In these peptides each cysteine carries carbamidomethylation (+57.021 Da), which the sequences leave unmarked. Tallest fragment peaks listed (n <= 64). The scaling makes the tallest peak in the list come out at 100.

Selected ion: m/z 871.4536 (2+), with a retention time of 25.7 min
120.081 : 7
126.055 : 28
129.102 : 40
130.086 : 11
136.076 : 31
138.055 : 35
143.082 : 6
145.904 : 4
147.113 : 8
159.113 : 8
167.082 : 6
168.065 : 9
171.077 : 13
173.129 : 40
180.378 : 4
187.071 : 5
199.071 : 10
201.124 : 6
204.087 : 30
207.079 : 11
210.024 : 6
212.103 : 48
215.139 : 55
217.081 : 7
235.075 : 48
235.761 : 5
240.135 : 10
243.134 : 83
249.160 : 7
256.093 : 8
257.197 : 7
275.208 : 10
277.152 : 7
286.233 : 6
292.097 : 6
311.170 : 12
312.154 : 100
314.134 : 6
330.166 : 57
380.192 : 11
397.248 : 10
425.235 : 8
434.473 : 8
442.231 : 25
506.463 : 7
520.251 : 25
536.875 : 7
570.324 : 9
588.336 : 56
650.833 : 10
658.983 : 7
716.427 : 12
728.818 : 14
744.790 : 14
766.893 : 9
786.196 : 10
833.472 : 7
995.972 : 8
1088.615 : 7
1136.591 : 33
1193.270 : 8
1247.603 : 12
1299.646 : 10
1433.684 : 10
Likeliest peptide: LESIYGSFEKPSEKK
Reliability: secure
Modifications: none; Elemental formula: C79H124N18O26; Monoisotopic mass: 1740.8934 Da; Explained intensity: 57%; Bonds covered: 8 of 14; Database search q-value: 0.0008; Measured neutral mass: 1740.893 Da; Order taken from the database: L1-E2, G6-E9, P11-E13
Matched peaks: 120.081 F immonium; 129.102 y1-H2O; 130.086 y1-NH3; 136.076 Y immonium; 147.113 y1; 173.129 internal-SI-CO; 199.071 internal-ES-H2O; 201.124 internal-SI; 215.139 a2; 217.081 internal-ES; 243.134 b2; 249.160 internal-IY-CO; 257.197 y2-H2O; 275.208 y2; 277.152 internal-IY; 312.154 b3-H2O; 314.134 internal-PSE; 330.166 b3; 425.235 b4-H2O; 442.231 internal-EKPS; 570.324 y5-H2O; 588.336 y5; 716.427 y6; 1136.591 y10; 1299.646 y11

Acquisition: The sample material stems from Arabidopsis thaliana. The study examines how abscisic acid signalling regulates mRNA translation efficiency in Arabidopsis through the RNA-binding proteins GRP7 and GRP8. In this proteomics part, FLAG-tagged ribosomal protein eL18 was immunoprecipitated from transgenic seedlings to identify ribosome-associated proteins, with wild-type Col-0 seedlings as the negative control. Recorded for this sample: material: seedlings, 3 days old; strain: Col-0; genotype: pACTIN2::FLAG-eL18y transgenic; extract: anti-FLAG immunoprecipitate; method: in-gel digest, nanoLC-MS/MS Q Exactive. Proteins were digested with trypsin. Fragmentation type: HCD.